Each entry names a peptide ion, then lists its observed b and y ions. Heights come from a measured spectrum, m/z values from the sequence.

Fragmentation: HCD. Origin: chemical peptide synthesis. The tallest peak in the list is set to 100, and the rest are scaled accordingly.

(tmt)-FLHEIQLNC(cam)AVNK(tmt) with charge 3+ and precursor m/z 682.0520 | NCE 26
314.194 4 b3^2
376.276 18 y1
378.716 28 b4^2
410.731 8 y5^2
435.258 21 b5^2
467.753 6 y6^2
490.323 79 b2
499.287 100 b6^2
524.295 4 y7^2
555.829 53 b7^2
589.387 55 y3
612.851 54 b8^2
627.382 6 b3
644.866 1 y9^2
660.424 42 y4
692.866 62 b9^2
728.384 58 b10^2
756.424 13 b4
777.917 38 y11^2
820.455 35 y5
834.940 9 b12^2
869.508 19 b5
934.498 40 y6
997.567 13 b6
1047.582 18 y7
1110.651 8 b7
1175.640 6 y8
1224.694 5 b8

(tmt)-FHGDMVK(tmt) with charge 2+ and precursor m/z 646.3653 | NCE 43
343.677 10 b4^2
376.276 95 y1
377.239 100 b1
458.250 14 y6^2
475.344 33 y2
514.298 37 b2
571.319 12 b3
606.385 72 y3
686.346 98 b4
721.412 29 y4
778.433 68 y5
817.386 31 b5
915.492 34 y6
916.455 26 b6

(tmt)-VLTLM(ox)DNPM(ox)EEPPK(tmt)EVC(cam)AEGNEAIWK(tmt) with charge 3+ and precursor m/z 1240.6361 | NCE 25
562.355 17 y2
918.517 33 b6
1032.560 17 b7
1093.588 100 y15^2
1158.109 17 y16^2
1534.733 17 b11

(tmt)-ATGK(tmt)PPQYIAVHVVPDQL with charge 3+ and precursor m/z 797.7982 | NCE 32
260.160 9 y2
301.207 1 b1
375.187 4 y3
408.771 4 b4^2
472.240 40 y4
569.853 9 b7^2
571.309 7 y5
651.385 14 b8^2
707.927 17 b9^2
743.445 58 b10^2
792.979 100 b11^2
816.534 8 b4
861.509 54 b12^2
911.043 30 b13^2
960.577 23 b14^2

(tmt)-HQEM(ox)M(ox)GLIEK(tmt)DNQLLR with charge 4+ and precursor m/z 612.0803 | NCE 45
175.119 56 y1
184.118 12 b1^2
248.147 37 b2^2
288.203 9 y2
312.669 54 b3^2
367.229 100 b1
386.186 29 b4^2
401.287 6 y3
453.272 8 y9^3
459.704 5 b5^2
488.215 4 b6^2
495.288 39 b2
529.346 6 y4
558.340 16 y7^2
622.862 22 y8^2
624.330 31 b3
643.389 44 y5
679.404 29 y9^2
735.946 7 y10^2
758.416 13 y6
764.456 16 y11^2
771.366 4 b4
844.449 5 b10^2
1244.716 3 y8

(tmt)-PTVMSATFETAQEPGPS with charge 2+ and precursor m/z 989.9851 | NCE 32
203.103 63 y2
260.124 28 y3
357.177 100 y4
527.339 8 b3
658.380 9 b4
745.412 5 b5
816.449 12 b6
917.496 15 b7
1064.565 7 b8
1193.607 13 b9
1294.655 8 b10
1365.692 5 b11
1622.793 13 b13

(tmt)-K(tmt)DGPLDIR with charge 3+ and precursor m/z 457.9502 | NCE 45
175.119 59 y1
288.203 100 y2
294.218 2 b1^2
351.731 26 b2^2
380.242 21 b3^2
403.230 1 y3
428.768 5 b4^2
485.310 3 b5^2
542.824 7 b6^2
613.367 1 y5
670.388 13 y6
702.455 2 b2
856.529 1 b4

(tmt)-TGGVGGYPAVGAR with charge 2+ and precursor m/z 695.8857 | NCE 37
175.119 59 y1
246.156 4 y2
303.178 11 y3
331.218 29 b1
388.239 11 b2
402.246 9 y4
445.261 27 b3
473.283 3 y5
544.329 21 b4
570.336 28 y6
601.351 11 b5
658.372 56 b6
733.399 5 y7
790.421 12 y8
821.435 100 b7
847.442 41 y9
918.488 3 b8
946.510 9 y10
989.525 42 b9
1003.532 17 y11
1060.553 62 y12
1088.594 13 b10
1145.615 10 b11

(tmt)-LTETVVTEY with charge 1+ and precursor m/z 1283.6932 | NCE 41
343.254 64 b1
444.302 38 b2
573.345 100 b3
610.308 5 y5
674.392 80 b4
773.461 17 b5
872.529 4 b6

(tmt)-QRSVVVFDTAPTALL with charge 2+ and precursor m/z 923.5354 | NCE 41
132.102 1 y1
245.186 6 y2
358.229 4 b1
514.324 7 y5
523.321 10 b7^2
580.835 100 b8^2
601.362 2 b3
631.359 32 b9^2
700.430 4 b4
715.404 2 b11^2
765.927 2 b12^2
799.499 9 b5
898.567 9 b6
1045.636 4 b7
1160.662 37 b8
1261.710 9 b9
1332.741 9 y13

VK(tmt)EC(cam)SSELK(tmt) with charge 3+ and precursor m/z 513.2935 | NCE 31
229.170 3 b2^2
245.184 3 y2^2
293.692 8 b3^2
373.707 6 b4^2
376.276 100 y1
417.223 4 b5^2
457.334 28 b2
489.360 70 y2
525.260 8 b7^2
586.376 29 b3
618.402 32 y3
705.434 38 y4
719.902 7 y8^2
746.407 8 b4
792.466 32 y5
833.439 6 b5
1049.513 5 b7

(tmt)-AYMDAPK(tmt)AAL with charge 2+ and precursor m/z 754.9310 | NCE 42
301.207 100 b1
464.271 46 b2
595.311 14 b3
618.347 11 b7^2
631.434 6 y4
653.865 6 b8^2
689.384 2 b9^2
710.338 92 b4
728.487 38 y5
781.375 24 b5
799.524 22 y6
878.428 2 b6
914.551 4 y7
1045.591 3 y8
1208.655 2 y9

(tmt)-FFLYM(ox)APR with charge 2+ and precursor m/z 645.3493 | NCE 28
175.119 30 y1
272.172 36 y2
343.209 17 y3
377.239 100 b1
490.244 8 y4
524.307 41 b2
637.391 55 b3
653.308 21 y5
766.392 17 y6
800.454 39 b4
913.460 33 y7
947.490 20 b5
1018.527 33 b6